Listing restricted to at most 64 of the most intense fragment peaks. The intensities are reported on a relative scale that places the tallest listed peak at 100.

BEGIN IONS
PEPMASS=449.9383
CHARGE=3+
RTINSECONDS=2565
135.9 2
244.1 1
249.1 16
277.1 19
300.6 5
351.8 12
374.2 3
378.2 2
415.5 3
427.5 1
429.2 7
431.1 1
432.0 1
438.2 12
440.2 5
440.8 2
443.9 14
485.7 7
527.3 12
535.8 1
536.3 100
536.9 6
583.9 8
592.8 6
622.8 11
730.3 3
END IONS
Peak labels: 249.1 (a2); 277.1 (b2); 300.6 (y5^2+); 374.2 (y3); 378.2 (b3); 429.2 (y7^2+); 443.9 (prec-H2O^3+); 485.7 (y8^2+); 527.3 (y9-H2O^2+); 536.3 (y9^2+); 583.9 (y10-H2O^2+); 592.8 (y10^2+); 730.3 (b6-H2O)
Peptide: YLTIQELLAKR
Confidence: secure, 99%
PTMs: none; Elemental formula: C62H106N16O17; Precursor mass error: +0.7 ppm; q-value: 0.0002; From protein: Inter-alpha-trypsin inhibitor heavy chain H1 (ITIH1, P19827); Precursor neutral mass: 1346.793 Da

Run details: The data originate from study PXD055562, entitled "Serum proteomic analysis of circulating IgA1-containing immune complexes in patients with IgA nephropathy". Biological source: Homo sapiens. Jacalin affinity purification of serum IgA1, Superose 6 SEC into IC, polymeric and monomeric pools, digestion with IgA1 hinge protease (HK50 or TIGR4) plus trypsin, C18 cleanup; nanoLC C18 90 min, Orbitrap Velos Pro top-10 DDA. The protease here was trypsin. Measured on LTQ Orbitrap Velos. Fragment tolerance: 0.5 m/z.